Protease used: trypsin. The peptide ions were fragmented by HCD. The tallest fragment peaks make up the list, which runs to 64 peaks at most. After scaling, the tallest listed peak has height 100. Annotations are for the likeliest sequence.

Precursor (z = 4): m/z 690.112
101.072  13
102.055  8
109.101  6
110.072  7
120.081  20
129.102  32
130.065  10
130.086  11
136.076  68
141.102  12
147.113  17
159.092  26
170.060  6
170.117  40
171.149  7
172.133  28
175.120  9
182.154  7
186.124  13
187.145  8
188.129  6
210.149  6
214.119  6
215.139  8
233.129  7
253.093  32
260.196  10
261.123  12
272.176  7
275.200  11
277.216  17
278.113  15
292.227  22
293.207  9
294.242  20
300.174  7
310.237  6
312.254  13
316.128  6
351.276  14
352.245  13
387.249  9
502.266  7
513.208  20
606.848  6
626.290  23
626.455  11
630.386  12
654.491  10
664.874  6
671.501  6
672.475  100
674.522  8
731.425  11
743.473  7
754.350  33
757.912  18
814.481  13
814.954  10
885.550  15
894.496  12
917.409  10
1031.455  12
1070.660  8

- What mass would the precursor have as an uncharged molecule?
  2756.419 Da, where the mass equals 4 times (m/z − 1.00728).

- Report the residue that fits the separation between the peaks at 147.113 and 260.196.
  The residue mass of leucine or isoleucine (L/I) is 113.084, which matches the gap of 113.083.

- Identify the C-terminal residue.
  Lysine (K).

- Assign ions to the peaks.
  imm(Q) 101.072
imm(E) 102.055
imm(H) 110.072
y1-H2O 129.102
y1-NH3 130.086
imm(Y) 136.076
y1 147.113
imm(W) 159.092
y3 2+ 187.145
b2 253.093
y2 260.196
int(PYIQ) 502.266
b4 513.208
b5 626.290
y5 630.386
y12 2+ 664.874
y6 743.473
b6 754.350
y13 2+ 757.912
y8 885.550
b7 917.409
b8 1031.455
y10 1070.660

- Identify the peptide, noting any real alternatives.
  DHPYIQYNVLWEEGKAALEQLLK
ID confidence: 0.99
Not ruled out: none